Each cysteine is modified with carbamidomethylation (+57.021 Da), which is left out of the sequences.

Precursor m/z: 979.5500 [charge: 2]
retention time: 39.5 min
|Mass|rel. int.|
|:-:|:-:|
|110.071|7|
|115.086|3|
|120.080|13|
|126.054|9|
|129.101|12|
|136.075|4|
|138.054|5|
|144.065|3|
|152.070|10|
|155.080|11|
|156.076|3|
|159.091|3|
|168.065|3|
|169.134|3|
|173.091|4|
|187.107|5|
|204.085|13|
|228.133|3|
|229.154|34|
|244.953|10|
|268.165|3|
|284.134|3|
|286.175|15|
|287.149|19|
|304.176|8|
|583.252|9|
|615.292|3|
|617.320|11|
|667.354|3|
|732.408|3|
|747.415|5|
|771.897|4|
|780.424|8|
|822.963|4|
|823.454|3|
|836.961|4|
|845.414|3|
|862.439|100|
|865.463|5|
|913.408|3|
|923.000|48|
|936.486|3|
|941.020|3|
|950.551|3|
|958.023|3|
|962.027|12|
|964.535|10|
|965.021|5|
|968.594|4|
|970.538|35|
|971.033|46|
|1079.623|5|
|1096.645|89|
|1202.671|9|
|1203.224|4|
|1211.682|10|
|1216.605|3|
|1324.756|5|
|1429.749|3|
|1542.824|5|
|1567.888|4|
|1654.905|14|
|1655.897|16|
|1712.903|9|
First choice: FRSGSVIDQSRVLNLGPI
Confidence: 0.99
Modifications: none | Formula: C86H144N26O26 | Error: +5.6 ppm | Explained intensity: 68% | Bonds covered: 10 of 17 | Taxon: Homo sapiens | Measured neutral mass: 1957.085 Da | Order not fixed by the main ion series: F1-R2, G4-V6, S10-R11, V12-N14, P17-I18
Ions assigned:
120.080: imm(F)
155.080: int(GP)
187.107: int(SV)
228.133: int(LN)
229.154: y2
268.165: y3-H2O
286.175: y3
287.149: b2-NH3
304.176: b2
617.320: b11++
747.415: b7
771.897: b14-NH3++
780.424: b14++
836.961: b15++
845.414: b8-NH3
862.439: b8
865.463: b16++
968.594: y9
970.538: parent-H2O++
971.033: parent-NH3++
1079.623: y10-NH3
1096.645: y10
1211.682: y11
1216.605: b11-NH3
1324.756: y12
1567.888: y15
1654.905: y16
1655.897: b15-NH3
1712.903: b16-NH3

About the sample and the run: The material is from Homo sapiens. Sample conditions: material: urine; clinical group: healthy; extract: endogenous peptide fraction (ultrafiltrate); fraction: fraction 7-9; method: LC-MS/MS, Q Exactive. These are HCD spectra.